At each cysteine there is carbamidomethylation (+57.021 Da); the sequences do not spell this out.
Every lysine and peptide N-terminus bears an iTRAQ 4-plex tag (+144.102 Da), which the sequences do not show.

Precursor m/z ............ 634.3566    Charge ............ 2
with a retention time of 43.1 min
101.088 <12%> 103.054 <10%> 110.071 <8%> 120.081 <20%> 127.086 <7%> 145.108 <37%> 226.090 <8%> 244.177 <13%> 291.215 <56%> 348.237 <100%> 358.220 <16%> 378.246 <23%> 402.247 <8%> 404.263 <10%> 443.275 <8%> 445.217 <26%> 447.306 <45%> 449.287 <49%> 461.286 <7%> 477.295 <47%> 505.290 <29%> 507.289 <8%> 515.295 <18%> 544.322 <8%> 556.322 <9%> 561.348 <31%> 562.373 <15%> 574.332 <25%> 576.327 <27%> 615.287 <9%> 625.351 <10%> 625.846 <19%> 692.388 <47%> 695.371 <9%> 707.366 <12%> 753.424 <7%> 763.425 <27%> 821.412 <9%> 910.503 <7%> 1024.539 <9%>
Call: VNFAMNVGK
Confidence: near certain, 99%
Close rivals: -
Modified residues: only the fixed ones
Monoisotopic mass: 1266.6998 Da
Precursor mass error: -0.9 ppm
Explained intensity: 66%
Protein: Pyruvate kinase PKM (PKM, P14618)
Protein's organism: Homo sapiens
Ions assigned:
120.081 imm. F
145.108 intact tag
244.177 b1
291.215 y1
348.237 y2
358.220 b2
447.306 y3
477.295 a3
505.290 b3
544.322 y4-NH3
561.348 y4
576.327 b4
625.351 parent-H2O++
625.846 parent-NH3++
692.388 y5
707.366 b5
763.425 y6
821.412 b6
1024.539 y8

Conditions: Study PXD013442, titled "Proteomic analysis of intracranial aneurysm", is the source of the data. organism=Homo sapiens. Sample conditions: material: brain vessel tissue; groups in itraq mix: control and three intracranial aneurysm subgroups (pooled). Digested with trypsin. How were the spectra acquired? On LTQ Orbitrap, using HCD.